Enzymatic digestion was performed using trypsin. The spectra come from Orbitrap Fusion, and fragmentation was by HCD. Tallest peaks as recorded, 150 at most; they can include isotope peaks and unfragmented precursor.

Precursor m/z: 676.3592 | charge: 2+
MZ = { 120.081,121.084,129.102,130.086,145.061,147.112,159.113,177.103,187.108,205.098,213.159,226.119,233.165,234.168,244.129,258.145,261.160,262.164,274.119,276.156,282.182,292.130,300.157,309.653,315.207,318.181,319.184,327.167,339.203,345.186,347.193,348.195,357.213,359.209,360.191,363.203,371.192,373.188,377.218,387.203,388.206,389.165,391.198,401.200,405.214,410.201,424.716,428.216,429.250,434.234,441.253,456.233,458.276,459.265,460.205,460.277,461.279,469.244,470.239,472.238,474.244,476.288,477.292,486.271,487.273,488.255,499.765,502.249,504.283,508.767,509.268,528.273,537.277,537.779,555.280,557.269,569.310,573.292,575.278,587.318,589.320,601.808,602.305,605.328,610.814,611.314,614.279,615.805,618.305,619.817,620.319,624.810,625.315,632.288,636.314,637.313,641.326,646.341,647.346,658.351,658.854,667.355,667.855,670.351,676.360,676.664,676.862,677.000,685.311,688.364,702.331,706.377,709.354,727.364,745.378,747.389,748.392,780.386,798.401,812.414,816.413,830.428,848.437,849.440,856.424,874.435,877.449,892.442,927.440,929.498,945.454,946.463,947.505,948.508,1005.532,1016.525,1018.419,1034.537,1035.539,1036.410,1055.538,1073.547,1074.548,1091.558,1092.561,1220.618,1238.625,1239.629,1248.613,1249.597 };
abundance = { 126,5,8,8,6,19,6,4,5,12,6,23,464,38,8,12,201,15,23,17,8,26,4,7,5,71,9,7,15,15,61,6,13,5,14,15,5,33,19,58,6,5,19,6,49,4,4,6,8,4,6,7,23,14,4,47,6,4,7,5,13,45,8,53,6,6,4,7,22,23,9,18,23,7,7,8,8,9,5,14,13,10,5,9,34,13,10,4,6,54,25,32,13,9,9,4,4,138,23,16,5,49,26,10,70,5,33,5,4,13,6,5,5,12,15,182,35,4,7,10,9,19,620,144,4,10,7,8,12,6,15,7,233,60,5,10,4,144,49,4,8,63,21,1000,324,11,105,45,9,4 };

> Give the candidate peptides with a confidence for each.
- LFGSVTTGEIAEK [99%]

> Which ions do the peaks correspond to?
mz,ion
120.081,imm F
121.084,imm F 13C
129.102,y1-H2O
130.086,y1-NH3
145.061,GS internal
147.112,y1
159.113,SV-CO internal
177.103,FG-CO internal
187.108,SV internal
205.098,FG internal
226.119,GSV-H2O internal
233.165,a2
234.168,a2 13C
244.129,GSV internal
258.145,y2-H2O
261.160,b2
262.164,b2 13C
274.119,FGS-H2O internal
276.156,y2
292.130,FGS internal
300.157,GEI internal
318.181,b3
319.184,b3 13C
347.193,y3
348.195,y3 13C
371.192,GEIA internal
377.218,a4
387.203,b4-H2O
388.206,b4-H2O 13C
389.165,TTGE internal
391.198,FGSV internal
401.200,TGEI internal
405.214,b4
460.277,y4
461.279,y4 13C
476.288,a5
477.292,a5 13C
486.271,b5-H2O
487.273,b5-H2O 13C
504.283,b5
508.767,y10-H2O++
509.268,y10-H2O++ 13C
537.277,y11-H2O++
537.779,y11-H2O++ 13C
587.318,b6-H2O
589.320,y5
605.328,b6
610.814,y12-H2O++
611.314,y12-H2O++ 13C
619.817,y12++
620.319,y12++ 13C
646.341,y6
647.346,y6 13C
667.355,p-H2O++
667.855,p-H2O++ 13C
676.360,p++
676.862,p++ 13C
688.364,b7-H2O
706.377,b7
747.389,y7
748.392,y7 13C
830.428,y8-H2O
848.437,y8
849.440,y8 13C
874.435,b9-H2O
892.442,b9
929.498,y9-H2O
947.505,y9
948.508,y9 13C
1005.532,b10
1016.525,y10-H2O
1034.537,y10
1035.539,y10 13C
1073.547,y11-H2O
1074.548,y11-H2O 13C
1091.558,y11
1092.561,y11 13C
1220.618,y12-H2O
1238.625,y12
1239.629,y12 13C